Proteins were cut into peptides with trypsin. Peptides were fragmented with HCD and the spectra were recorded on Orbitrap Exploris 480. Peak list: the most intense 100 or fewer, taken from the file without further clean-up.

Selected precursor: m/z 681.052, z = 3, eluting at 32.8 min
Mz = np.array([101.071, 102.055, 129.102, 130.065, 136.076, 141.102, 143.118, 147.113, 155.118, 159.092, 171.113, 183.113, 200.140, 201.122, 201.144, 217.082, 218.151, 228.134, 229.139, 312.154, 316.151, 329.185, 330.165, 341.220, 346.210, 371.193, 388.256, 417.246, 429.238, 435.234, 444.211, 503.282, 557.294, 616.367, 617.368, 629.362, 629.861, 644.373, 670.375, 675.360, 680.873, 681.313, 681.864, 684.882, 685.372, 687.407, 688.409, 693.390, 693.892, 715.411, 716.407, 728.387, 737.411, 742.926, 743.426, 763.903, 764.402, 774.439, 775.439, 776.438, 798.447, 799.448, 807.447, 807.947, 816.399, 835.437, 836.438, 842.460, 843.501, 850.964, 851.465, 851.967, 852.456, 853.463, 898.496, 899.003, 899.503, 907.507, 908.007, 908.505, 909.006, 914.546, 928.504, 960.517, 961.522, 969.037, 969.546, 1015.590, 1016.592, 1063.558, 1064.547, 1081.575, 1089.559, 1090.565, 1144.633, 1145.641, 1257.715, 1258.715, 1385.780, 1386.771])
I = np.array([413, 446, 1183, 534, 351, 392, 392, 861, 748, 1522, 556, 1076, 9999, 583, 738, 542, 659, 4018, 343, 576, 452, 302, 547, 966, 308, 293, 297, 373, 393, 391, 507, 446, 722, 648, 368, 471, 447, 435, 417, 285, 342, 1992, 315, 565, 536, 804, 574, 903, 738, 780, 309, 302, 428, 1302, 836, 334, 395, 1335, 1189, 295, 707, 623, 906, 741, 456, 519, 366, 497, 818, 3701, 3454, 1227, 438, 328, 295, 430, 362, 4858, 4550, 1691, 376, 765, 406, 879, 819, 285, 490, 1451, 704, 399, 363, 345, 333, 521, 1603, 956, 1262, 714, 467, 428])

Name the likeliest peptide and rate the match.
1) NIISEVQLETAKANLAQAK: 99%

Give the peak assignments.
imm. Q = 101.07 | imm. E = 102.06 | y1-H2O = 129.10 | y1 = 147.11 | a2 = 200.14 | y2-NH3 = 201.12 | a2 13C = 201.14 | internal SE = 217.08 | y2 = 218.15 | b2 = 228.13 | b2 13C = 229.14 | internal ISE-H2O = 312.15 | internal SEV = 316.15 | y3-NH3 = 329.19 | internal ISE = 330.17 | b3 = 341.22 | y3 = 346.21 | internal QLE = 371.19 | y4 = 417.25 | internal ISEV = 429.24 | internal SEVQ = 444.21 | b5 = 557.29 | y12++ = 629.36 | y12++ 13C = 629.86 | y6 = 644.37 | y13-NH3++ = 684.88 | y13++ = 693.39 | y13++ 13C = 693.89 | y7 = 715.41 | y14++ = 742.93 | y14++ 13C = 743.43 | y15-H2O++ = 798.45 | y15++ = 807.45 | y15++ 13C = 807.95 | y8 = 843.50 | y16++ = 850.96 | y16++ 13C = 851.47 | y16++ 13C2 = 851.97 | y17-H2O++ = 898.50 | y17-H2O++ 13C = 899.00 | y17-H2O++ 13C2 = 899.50 | y17++ = 907.51 | y17++ 13C = 908.01 | y17++ 13C2 = 908.51 | y17++ 13C3 = 909.01 | y9 = 914.55 | y10 = 1015.59 | y10 13C = 1016.59 | y11 = 1144.63 | y11 13C = 1145.64 | y12 = 1257.72 | y12 13C = 1258.72 | y13 = 1385.78 | y13 13C = 1386.77

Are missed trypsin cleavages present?
Number missed: 1, directly after K12.